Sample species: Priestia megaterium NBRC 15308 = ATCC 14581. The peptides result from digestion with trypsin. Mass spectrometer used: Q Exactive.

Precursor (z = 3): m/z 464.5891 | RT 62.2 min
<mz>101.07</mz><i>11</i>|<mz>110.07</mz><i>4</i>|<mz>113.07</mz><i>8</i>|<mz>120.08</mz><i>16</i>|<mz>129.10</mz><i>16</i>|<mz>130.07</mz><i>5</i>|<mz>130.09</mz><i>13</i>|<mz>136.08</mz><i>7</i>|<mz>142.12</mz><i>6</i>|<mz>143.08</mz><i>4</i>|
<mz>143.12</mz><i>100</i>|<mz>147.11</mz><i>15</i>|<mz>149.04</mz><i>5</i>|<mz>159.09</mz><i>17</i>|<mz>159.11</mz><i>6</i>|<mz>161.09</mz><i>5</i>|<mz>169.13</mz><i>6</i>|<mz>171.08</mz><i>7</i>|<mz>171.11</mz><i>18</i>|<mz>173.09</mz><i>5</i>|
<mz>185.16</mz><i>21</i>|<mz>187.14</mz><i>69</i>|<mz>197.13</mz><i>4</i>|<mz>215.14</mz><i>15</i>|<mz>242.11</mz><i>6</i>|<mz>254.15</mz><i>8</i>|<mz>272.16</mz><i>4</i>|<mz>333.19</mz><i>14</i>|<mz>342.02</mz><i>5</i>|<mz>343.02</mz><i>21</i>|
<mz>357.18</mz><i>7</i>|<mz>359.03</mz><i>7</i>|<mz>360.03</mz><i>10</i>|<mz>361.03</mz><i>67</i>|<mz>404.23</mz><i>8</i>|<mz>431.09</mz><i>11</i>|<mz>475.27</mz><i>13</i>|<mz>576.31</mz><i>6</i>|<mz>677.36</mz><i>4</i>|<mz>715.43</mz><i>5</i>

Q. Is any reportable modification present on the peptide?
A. None.

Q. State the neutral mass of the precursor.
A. Using (m/z − 1.00728) × 3, the mass is 1390.745 Da.

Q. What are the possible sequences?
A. GITITSAATTAAWK
How sure: 99%

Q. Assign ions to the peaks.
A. 129.10: y1-H2O | 130.09: y1-NH3 | 143.12: a2 | 147.11: y1 | 159.09: W immonium | 171.11: b2 | 254.15: b3-H2O | 272.16: b3 | 333.19: y2 | 404.23: y3 | 475.27: y4 | 576.31: y5 | 677.36: y6

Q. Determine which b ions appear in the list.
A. b2 and b3.

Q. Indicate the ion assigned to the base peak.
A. m/z 143.12 is assigned as a2, that is, the first 2 residues (GI), charge 1+, minus CO.